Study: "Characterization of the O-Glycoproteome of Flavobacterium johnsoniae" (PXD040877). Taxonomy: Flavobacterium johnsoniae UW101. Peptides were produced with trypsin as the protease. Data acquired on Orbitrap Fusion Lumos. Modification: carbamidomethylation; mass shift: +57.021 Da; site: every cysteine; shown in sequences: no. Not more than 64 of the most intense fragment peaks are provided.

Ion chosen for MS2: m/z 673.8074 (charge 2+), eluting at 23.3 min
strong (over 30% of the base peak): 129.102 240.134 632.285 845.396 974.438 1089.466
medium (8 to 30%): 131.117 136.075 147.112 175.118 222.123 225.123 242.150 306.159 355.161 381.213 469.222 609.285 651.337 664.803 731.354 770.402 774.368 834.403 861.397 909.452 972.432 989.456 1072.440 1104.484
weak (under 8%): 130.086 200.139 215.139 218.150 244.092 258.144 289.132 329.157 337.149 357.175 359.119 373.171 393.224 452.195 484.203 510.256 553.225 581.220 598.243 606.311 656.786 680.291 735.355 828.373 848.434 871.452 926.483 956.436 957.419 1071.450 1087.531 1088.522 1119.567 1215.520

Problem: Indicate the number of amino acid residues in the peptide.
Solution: Number of residues: 10.

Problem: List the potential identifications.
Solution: EKDENVYYMR (99%)

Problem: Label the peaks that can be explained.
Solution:
m/z 1089.466: y8+
m/z 632.285: y4+
m/z 845.396: y6+
m/z 974.438: y7+
m/z 240.134: b2-H2O+
m/z 731.354: y5+
m/z 469.222: y3+
m/z 175.118: y1+
m/z 355.161: b3-H2O+
m/z 664.803: prec-H2O++
m/z 609.285: y9++
m/z 136.075: immonium Y
m/z 306.159: y2+
m/z 1072.440: y8-NH3+
m/z 373.171: b3+
m/z 484.203: b4-H2O+
m/z 957.419: y7-NH3+
m/z 244.092: EN internal
m/z 828.373: y6-NH3+
m/z 956.436: y7-H2O+
m/z 258.144: b2+
m/z 452.195: y3-NH3+
m/z 1071.450: y8-H2O+
m/z 598.243: b5-H2O+
m/z 289.132: y2-NH3+
m/z 359.119: DEN internal
Likely interfering peptide: LQDQSTYEYAK [z=2] - y1+ 147.112, y2+ 218.150, b2+ 242.150, b3+ 357.175, y3+ 381.213, y4+ 510.256, y6+ 774.368, y7+ 861.397, y8+ 989.456, y9+ 1104.484